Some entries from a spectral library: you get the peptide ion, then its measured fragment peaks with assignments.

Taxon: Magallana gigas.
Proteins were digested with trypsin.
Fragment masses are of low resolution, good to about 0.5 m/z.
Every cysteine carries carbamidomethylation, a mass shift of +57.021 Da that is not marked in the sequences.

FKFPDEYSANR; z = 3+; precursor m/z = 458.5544
173.16	112	?
199.16	59	?
201.13	95	?
207.13	51	?
224.23	88	y4++
227.24	50	?
246.29	56	?
267.80	115	?
272.58	86	?
276.26	163	b2
289.28	141	y2
305.88	328	y5++
318.33	117	b5++
323.37	160	?
351.33	73	?
352.45	64	?
360.32	428	y3
361.29	76	y3 M+1
365.38	93	?
368.74	51	?
373.53	113	?
374.33	179	?
382.88	329	b6++
390.97	57	?
406.87	77	?
415.84	448	?
423.47	117	b3
430.41	61	?
432.46	87	?
435.39	210	?
436.47	65	?
437.21	210	?
438.05	92	?
440.33	145	?
441.44	331	?
443.38	67	?
444.19	151	?
446.70	672	?
447.33	999	y4
448.43	253	y4 M+1
449.50	273	?
450.39	419	?
451.83	132	?
452.77	174	precursor-H2O+++
467.39	50	?
476.41	62	y8++
482.57	53	?
485.66	51	?
487.11	181	?
489.07	68	?
493.95	73	?
498.88	126	?
500.64	66	?
501.45	62	?
504.59	119	?
507.89	274	b8++
520.44	52	b4
525.97	116	?
531.84	552	?
534.48	173	b9-H2O++
535.42	72	?
539.42	54	?
540.82	480	?
543.49	94	b9++
544.35	364	?
548.58	82	?
549.89	538	y9++
553.51	86	?
554.58	127	?
557.61	52	?
564.58	58	?
565.55	100	?
586.10	850	?
586.93	345	?
591.54	116	?
592.30	87	?
599.41	78	?
604.63	61	?
605.37	52	?
610.31	274	y5
611.29	70	y5 M+1
613.64	88	?
614.30	77	?
616.30	108	?
617.30	53	?
632.35	68	?
635.36	102	b5
645.42	166	?
648.13	120	?
687.44	71	?
688.41	153	?
690.43	67	?
729.36	120	?
745.42	56	?
764.40	204	b6
765.41	81	b6 M+1
780.41	63	?
830.43	62	?
887.42	52	?
927.40	51	b7
Match confidence: very strong, 99%

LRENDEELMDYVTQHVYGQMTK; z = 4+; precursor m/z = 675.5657
443.67	37	?
444.43	41	?
475.82	187	?
477.52	44	?
482.55	51	?
486.40	60	?
491.48	60	?
500.41	247	b8++
501.32	39	?
546.30	58	?
552.44	35	?
557.09	67	?
557.98	54	?
564.35	54	y5
565.64	119	?
566.42	113	?
567.76	212	?
568.54	37	?
573.54	65	?
597.01	219	y10++
597.79	46	?
599.43	36	?
605.53	163	y15+++
606.18	95	?
613.43	101	?
614.41	40	?
623.52	175	b10++
624.40	49	?
625.65	89	?
630.83	51	?
631.46	230	?
632.43	114	?
634.27	36	?
645.68	55	?
646.57	365	y11++
647.44	69	?
648.45	68	?
649.32	57	?
650.13	46	?
651.27	41	?
654.77	43	?
657.46	62	?
658.44	134	?
661.22	47	?
662.39	46	?
663.76	49	?
664.63	67	?
666.69	173	?
667.59	94	?
691.53	36	?
692.79	38	?
703.55	38	?
705.01	109	b11++
712.62	39	?
713.46	38	?
727.75	297	?
728.51	210	?
729.45	51	?
735.21	39	?
746.00	56	?
753.15	39	?
754.22	119	b12++
755.15	87	?
757.44	57	b6
776.66	37	?
779.83	43	?
785.63	999	y13++
786.64	287	?
791.68	35	?
792.49	88	?
796.98	50	?
805.12	49	?
805.97	35	?
810.13	55	?
818.15	54	?
819.14	49	?
824.72	46	?
829.59	45	?
830.73	862	?
842.74	61	?
843.68	53	?
851.13	946	y14++
852.03	316	?
856.25	58	?
868.32	147	b7-H2O
869.33	53	?
874.75	177	?
875.60	65	?
886.41	168	b7
887.46	78	b7 M+1
907.26	152	?
908.13	146	?
912.68	58	?
937.67	44	?
950.48	46	?
972.15	101	y16++
973.26	44	?
987.04	50	?
999.45	154	b8
1000.50	54	b8 M+1
Match confidence: very strong, 99%

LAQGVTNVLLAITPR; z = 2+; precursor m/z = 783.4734
272.18	93	y2
329.26	62	?
373.29	568	y3
468.36	141	?
469.27	89	?
486.33	189	y4
557.26	396	y5
646.11	98	?
650.09	56	?
670.41	214	y6
682.48	65	?
684.44	92	b7
691.45	241	y13++
701.58	65	?
712.02	91	?
721.53	55	?
723.45	62	?
725.59	87	?
728.34	56	?
734.52	320	?
739.51	96	?
745.27	597	?
748.31	137	?
749.41	86	?
750.51	76	?
752.46	55	?
753.65	63	?
754.42	76	?
755.48	66	?
757.16	165	?
758.74	54	?
761.78	86	?
762.62	145	?
764.71	135	?
765.45	211	y7-H2O or b8-H2O
766.48	250	y7-NH3
767.80	59	?
768.59	78	?
769.99	110	?
771.36	175	?
772.39	69	?
774.20	453	precursor-H2O++
775.09	145	?
813.57	82	?
814.57	66	?
825.03	58	?
847.42	65	?
852.45	88	?
861.50	54	?
865.41	58	y8-NH3
878.87	58	?
879.72	97	?
881.44	80	?
882.60	120	y8
885.28	99	?
886.31	61	?
890.47	73	?
896.59	275	b9
897.61	122	b9 M+1
901.38	55	?
902.47	74	?
903.49	100	?
918.37	58	?
922.29	71	?
923.37	79	?
924.57	60	?
928.46	124	?
932.97	61	?
946.28	64	?
947.22	86	?
952.99	87	?
964.48	87	?
967.22	155	?
968.34	87	?
978.21	56	?
989.08	55	?
991.63	56	b10-H2O
992.53	96	b10-NH3
994.60	84	?
996.59	144	y9
1003.75	111	?
1009.53	270	b10
1010.55	75	b10 M+1
1035.17	106	?
1036.20	81	?
1063.54	73	b11-NH3
1065.65	72	?
1067.69	131	?
1068.70	64	?
1080.60	204	b11
1087.50	64	?
1097.58	397	y10
1107.46	57	?
1175.64	62	b12-H2O
1176.63	80	b12-NH3
1193.64	999	b12
1194.63	147	b12 M+1
1253.72	96	y12
1276.67	57	b13-H2O
1294.66	213	b13
Match confidence: very strong, 99%

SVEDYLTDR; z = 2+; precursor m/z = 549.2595
159.18	83	a2
175.14	33	y1
187.16	147	b2
203.17	34	?
231.17	53	?
290.27	60	y2
303.33	42	?
316.26	53	b3
338.22	31	?
339.51	32	?
361.64	33	?
391.31	237	y3
397.44	30	?
410.47	47	?
411.37	155	?
413.41	119	?
416.38	90	?
431.28	72	b4
433.41	65	?
438.42	40	?
447.43	58	?
451.29	35	?
456.40	134	y7++
484.84	110	?
487.29	35	y4-NH3
498.54	36	?
503.29	40	?
504.33	257	y4
505.45	65	y4 M+1
513.61	31	?
522.45	56	?
523.70	85	?
524.47	61	?
526.86	51	?
527.61	91	?
528.37	51	?
529.23	57	?
530.34	46	?
531.42	145	?
532.53	133	?
533.51	52	?
535.52	38	?
536.50	48	?
537.39	222	?
539.98	365	precursor-H2O++
540.83	839	?
541.44	147	?
542.63	33	?
565.35	108	?
566.33	36	?
576.28	74	b5-H2O
590.41	32	?
594.34	120	b5
616.35	137	?
630.11	39	?
634.30	30	?
636.60	51	?
638.79	76	?
639.61	44	?
642.93	39	?
648.41	69	?
659.59	31	?
665.04	40	?
666.25	30	?
667.45	174	y5
668.50	50	y5 M+1
672.41	33	?
677.17	96	?
678.36	126	?
679.38	31	?
680.13	69	?
682.51	38	?
683.48	39	?
689.31	59	?
691.61	36	?
705.58	57	?
707.45	82	b6
708.69	999	?
709.61	51	?
715.77	31	?
718.54	34	?
722.38	112	?
723.52	47	?
730.72	54	?
744.44	59	?
773.08	49	?
779.52	36	?
782.45	270	y6
783.45	67	y6 M+1
808.35	49	b7
817.54	31	?
821.45	79	?
825.50	111	?
826.43	37	?
857.62	65	?
865.52	115	?
866.57	32	?
893.44	31	y7-H2O
911.47	997	y7
912.47	252	y7 M+1
Match confidence: very strong, 99%

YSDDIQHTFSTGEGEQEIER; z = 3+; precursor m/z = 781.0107
417.27	51	y3
462.36	58	?
480.37	84	?
481.33	46	?
546.28	59	y4
574.19	56	?
591.24	60	?
592.28	47	?
630.30	77	?
648.03	105	?
657.51	69	?
659.62	123	y17+++
664.41	51	?
668.47	166	?
674.43	113	y5
675.51	45	y5 M+1
676.70	75	?
682.18	54	?
699.62	281	?
705.54	247	?
719.14	61	?
720.16	47	?
721.27	56	?
723.51	77	?
727.54	48	?
728.45	47	?
732.08	90	?
733.85	61	?
736.73	58	?
737.49	56	?
739.49	53	?
740.30	53	?
741.50	196	b13++
742.40	57	?
745.80	88	?
746.66	77	?
747.87	60	?
749.14	69	?
750.37	58	?
753.15	53	?
754.18	50	?
754.95	53	?
756.59	74	?
759.86	62	?
760.66	61	?
762.66	118	?
763.52	313	?
765.55	61	?
766.45	80	?
768.06	50	?
769.18	371	?
769.82	192	b14++
770.89	163	?
772.12	335	?
772.84	112	?
801.41	91	y14-H2O++
803.31	65	y6
810.53	66	y14++
834.47	67	?
837.46	48	?
858.17	67	?
860.41	301	y7
861.40	89	y7 M+1
874.66	64	?
893.61	59	?
894.37	66	?
898.21	132	b16++
902.15	51	?
905.29	123	?
906.26	65	?
914.35	59	?
919.11	52	?
922.10	999	y16-H2O++
923.20	784	?
932.28	81	?
947.92	71	?
963.07	90	b17++
971.57	273	y8-H2O
972.53	137	y8-H2O M+1
989.45	56	y8
990.38	57	?
1019.55	77	?
1022.11	418	?
1022.98	213	?
1033.35	53	?
1045.69	54	?
1046.51	275	y9
1047.53	59	y9 M+1
1048.62	143	?
1049.62	98	?
1057.69	727	?
1058.60	365	?
1084.10	50	?
1089.53	59	?
1107.47	59	b9
1114.20	55	?
1120.46	67	?
1194.49	47	b10
1207.48	79	?
1335.63	52	?
Match confidence: very strong, 99%